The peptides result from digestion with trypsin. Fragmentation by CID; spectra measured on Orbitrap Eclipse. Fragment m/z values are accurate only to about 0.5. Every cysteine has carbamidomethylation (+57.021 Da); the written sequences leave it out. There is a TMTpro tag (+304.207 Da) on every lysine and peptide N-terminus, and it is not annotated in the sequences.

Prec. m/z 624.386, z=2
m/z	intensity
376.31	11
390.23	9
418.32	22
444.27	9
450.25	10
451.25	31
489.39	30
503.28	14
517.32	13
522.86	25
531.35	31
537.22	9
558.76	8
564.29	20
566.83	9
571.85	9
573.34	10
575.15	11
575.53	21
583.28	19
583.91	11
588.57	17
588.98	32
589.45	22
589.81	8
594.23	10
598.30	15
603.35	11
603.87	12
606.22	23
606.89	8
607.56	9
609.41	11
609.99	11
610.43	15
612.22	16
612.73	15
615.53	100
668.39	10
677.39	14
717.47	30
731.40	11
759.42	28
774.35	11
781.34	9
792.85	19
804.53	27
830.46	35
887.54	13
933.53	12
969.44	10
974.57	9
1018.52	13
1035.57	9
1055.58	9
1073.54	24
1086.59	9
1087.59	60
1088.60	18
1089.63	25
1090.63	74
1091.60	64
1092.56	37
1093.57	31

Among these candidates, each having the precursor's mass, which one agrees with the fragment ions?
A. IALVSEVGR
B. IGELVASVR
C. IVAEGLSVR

Result: C, IVAEGLSVR.

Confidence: 99%
Identified fragments: a1 = 390.23, b1 = 418.32, a2 = 489.39, b2 = 517.32, y5 = 531.35, b3 = 588.57, prec-H2O++ = 615.53, b4 = 717.47, y7 = 731.40, y8 = 830.46, b6 = 887.54, b7 = 974.57